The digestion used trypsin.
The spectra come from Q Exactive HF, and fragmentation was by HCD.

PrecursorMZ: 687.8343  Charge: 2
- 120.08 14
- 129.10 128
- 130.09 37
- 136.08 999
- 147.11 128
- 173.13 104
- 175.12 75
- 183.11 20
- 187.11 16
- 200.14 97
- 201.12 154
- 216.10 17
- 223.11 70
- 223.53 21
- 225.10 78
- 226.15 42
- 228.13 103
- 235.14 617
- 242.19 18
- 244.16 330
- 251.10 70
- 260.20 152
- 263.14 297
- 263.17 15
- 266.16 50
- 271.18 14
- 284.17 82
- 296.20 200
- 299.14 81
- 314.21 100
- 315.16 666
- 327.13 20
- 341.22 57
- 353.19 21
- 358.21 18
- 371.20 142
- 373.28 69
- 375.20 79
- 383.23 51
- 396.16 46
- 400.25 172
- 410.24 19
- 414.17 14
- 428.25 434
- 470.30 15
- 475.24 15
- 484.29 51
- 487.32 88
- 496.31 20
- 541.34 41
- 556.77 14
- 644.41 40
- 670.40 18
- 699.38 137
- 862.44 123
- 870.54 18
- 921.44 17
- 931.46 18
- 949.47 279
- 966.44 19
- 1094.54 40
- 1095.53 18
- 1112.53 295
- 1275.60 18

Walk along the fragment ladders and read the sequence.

Precursor neutral mass is 1373.654 Da (m/z 687.8343, charge state 2+).

We read the y series from the C-terminus, starting from water plus a proton (19.018):
y1 147.11: +128.09 = K
y2 284.17: +137.06 = H
y3 371.20: +87.03 = S
y4 484.29: +113.09 = L/I
y6 699.38: +215.09 = tentatively N + T, or Q + S, order unknown
y7 862.44: +163.06 = Y
y8 949.47: +87.03 = S
y9 1112.53: +163.06 = Y
y10 1275.60: +163.07 = Y
From: last y ion; to: whole peptide (MH+); difference: 99.06 = V

Sequence with mass gaps: VYYSY<215.09>LSHK. Read L as L or I.

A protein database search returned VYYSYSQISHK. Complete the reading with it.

SQ weighs 215.091, for the gap of 215.09.
Total: 1373.662 Da calculated, 1373.654 Da from the precursor.

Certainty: secure
Fragment annotation:
136.08: Y immonium
235.14: a2
263.14: b2
1112.53: y9
949.47: y8
201.12: internal IS
371.20: y3
699.38: y6
147.11: y1
129.10: y1-H2O
862.44: y7
173.13: internal IS-CO
284.17: y2
299.14: internal YY-CO
225.10: internal SH
251.10: internal YS
223.11: internal YS-CO
484.29: y4
266.16: y2-H2O
396.16: internal YYS-H2O
130.09: y1-NH3
353.19: y3-H2O
183.11: internal IS-H2O
327.13: internal YY
1275.60: y10
931.46: y8-H2O
216.10: internal SQ
475.24: y8 2+
414.17: internal YYS
556.77: y9 2+